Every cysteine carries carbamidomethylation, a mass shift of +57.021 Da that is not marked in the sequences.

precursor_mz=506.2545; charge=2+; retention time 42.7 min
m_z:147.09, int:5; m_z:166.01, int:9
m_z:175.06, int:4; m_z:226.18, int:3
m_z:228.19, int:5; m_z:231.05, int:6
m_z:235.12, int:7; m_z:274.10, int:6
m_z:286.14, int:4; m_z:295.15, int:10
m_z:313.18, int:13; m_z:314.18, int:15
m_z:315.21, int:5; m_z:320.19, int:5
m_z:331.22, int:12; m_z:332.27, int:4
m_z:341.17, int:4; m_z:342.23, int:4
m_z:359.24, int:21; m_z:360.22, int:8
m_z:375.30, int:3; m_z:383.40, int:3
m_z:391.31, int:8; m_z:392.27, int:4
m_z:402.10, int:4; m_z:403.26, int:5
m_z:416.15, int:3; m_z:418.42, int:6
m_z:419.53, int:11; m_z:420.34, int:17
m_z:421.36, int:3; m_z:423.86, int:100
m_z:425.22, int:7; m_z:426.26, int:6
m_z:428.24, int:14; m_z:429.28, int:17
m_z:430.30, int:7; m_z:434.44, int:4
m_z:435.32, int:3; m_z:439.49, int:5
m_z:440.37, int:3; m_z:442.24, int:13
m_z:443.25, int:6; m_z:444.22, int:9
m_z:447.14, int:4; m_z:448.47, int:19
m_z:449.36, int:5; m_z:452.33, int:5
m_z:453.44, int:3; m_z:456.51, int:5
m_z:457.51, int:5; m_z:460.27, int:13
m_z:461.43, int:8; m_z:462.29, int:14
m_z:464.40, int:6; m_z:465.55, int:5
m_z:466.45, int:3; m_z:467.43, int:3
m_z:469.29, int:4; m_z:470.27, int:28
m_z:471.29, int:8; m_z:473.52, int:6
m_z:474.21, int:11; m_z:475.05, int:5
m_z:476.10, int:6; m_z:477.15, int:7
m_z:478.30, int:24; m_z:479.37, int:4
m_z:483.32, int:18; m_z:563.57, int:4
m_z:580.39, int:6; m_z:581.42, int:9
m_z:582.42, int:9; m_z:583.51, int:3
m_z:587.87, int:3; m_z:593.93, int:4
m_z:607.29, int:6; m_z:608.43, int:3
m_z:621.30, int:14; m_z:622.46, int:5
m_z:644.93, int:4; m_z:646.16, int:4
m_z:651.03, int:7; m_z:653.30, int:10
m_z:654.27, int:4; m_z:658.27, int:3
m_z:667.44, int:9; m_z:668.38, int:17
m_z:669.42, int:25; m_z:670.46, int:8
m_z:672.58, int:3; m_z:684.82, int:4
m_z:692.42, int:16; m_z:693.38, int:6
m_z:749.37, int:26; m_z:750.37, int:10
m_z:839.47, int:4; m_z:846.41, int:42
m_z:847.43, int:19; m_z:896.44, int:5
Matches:
1) [Formyl]-HPGAFDIAR (confidence 0.90)
Elemental formula: C45H66N14O13; Calculated monoisotopic mass: 1010.4934 Da; Mass error: +1.1 ppm; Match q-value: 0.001
Explained peaks: 423.86 y8^2, 846.41 y8, 749.37 y7, 359.24 y3, 847.43 y8 isotope, 692.42 y6, 621.30 y5, 474.21 y4, 750.37 y7 isotope, 653.30 b6, 166.01 b1, 235.12 a2, 693.38 y6 isotope, 320.19 b3, 622.46 y5 isotope, 654.27 b6 isotope, 175.06 y1, 342.23 y3-NH3, 341.17 y3-H2O

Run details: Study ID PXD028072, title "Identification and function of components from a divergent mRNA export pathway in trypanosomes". Species sampled: Trypanosoma cruzi Dm28c. Experimental condition: strain: Dm28c; treatment: pull-down bait TcSub2. The protein sample was treated with trypsin for digestion. MS/MS acquired on LTQ Orbitrap XL ETD. Expect fragment mass errors of up to 0.5 m/z.